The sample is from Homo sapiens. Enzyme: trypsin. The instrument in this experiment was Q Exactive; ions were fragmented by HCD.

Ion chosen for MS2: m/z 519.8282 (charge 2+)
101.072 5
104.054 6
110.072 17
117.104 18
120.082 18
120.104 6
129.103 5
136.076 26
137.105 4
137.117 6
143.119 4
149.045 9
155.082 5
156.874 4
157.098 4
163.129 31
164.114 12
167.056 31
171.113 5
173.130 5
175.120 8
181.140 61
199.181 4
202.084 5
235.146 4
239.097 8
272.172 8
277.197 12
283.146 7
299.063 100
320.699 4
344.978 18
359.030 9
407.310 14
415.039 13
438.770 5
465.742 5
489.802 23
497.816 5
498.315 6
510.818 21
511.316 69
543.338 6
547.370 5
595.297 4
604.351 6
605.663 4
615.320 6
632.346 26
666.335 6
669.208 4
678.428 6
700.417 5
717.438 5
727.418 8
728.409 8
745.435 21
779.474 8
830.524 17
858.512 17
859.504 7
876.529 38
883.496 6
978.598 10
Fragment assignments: y1 181.140; y3 407.310; y6 678.428; y7 779.474; y8 876.529; y8^2 438.770; b6 632.346; b7 745.435; b8 858.512; y1-18 163.129; y1-17 164.114; y2-17 277.197; y8-17 859.504; b6-17 615.320; b7-18 727.418; b7-17 728.409; a6 604.351; a7 717.438; a8 830.524; p-18^2 510.818; p-17^2 511.316
Best candidate: R[+6.0201]PTAAELLR[+6.0201]
Reliability: 99%
Calculated monoisotopic mass: 1037.6384 Da | Share of listed intensity explained: 47% | Cleavages seen: 6 of 8 | Source protein: Serine/threonine-protein kinase OSR1 (OXSR1, O95747) | Position in protein: 279-287 | Protein's organism: Homo sapiens | Neutral mass: 1037.642 Da | Order not shown by the fragments: A4-E6